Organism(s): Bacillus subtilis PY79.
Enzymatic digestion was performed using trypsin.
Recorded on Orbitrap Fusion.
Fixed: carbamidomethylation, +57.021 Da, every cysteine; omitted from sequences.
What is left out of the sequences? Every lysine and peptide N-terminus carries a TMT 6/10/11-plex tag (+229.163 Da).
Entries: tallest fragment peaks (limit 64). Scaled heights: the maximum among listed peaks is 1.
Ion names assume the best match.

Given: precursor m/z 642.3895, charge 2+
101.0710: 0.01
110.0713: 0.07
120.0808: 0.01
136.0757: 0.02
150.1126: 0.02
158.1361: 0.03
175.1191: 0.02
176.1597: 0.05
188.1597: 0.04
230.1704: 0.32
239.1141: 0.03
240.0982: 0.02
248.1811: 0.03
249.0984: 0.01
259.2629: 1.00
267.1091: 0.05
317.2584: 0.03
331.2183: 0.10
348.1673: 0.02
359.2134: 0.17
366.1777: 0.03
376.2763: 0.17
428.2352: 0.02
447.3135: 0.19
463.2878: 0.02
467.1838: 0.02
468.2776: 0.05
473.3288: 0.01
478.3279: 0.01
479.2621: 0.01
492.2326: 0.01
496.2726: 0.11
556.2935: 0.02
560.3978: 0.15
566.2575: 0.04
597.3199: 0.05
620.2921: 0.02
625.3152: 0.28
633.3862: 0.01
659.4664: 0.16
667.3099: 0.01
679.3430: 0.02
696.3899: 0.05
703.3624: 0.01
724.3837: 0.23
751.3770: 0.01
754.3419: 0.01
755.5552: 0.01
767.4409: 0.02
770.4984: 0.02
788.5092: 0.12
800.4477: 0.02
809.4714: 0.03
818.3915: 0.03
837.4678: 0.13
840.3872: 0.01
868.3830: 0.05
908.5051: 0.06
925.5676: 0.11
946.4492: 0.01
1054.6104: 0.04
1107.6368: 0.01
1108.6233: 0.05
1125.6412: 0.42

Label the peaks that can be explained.
- y1 +K, 376.2763
- y2 +A, 447.3135
- y3 +I, 560.3978
- y4 +V, 659.4664
- y5 +E, 788.5092
- y6 +H, 925.5676
- y6^2, 463.2878
- b1 +E, 359.2134
- b2 +H, 496.2726
- b3 +E, 625.3152
- b4 +V, 724.3837
- b5 +I, 837.4678
- b6 +A, 908.5051
- y5-18, 770.4984
- a1, 331.2183
- a2, 468.2776
- a3, 597.3199
- a4, 696.3899
- a5, 809.4714
- p-18^2, 633.3862
- HE-28 internal, 239.1141
- HE-18 internal, 249.0984
- HE internal, 267.1091
- HEV-18 internal, 348.1673
- HEV internal, 366.1777
- HEVI internal, 479.2621
- imm H, 110.0713
- cleaved tag, 230.1704

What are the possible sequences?
EHEVIAK (confidence 99%)

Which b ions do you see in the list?
b1, b2, b3, b4, b5 and b6.

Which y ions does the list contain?
y1, y2, y3, y4, y5 and y6.

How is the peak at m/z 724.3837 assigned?
m/z 724.3837: b4, the first 4 residues (EHEV), charge 1+.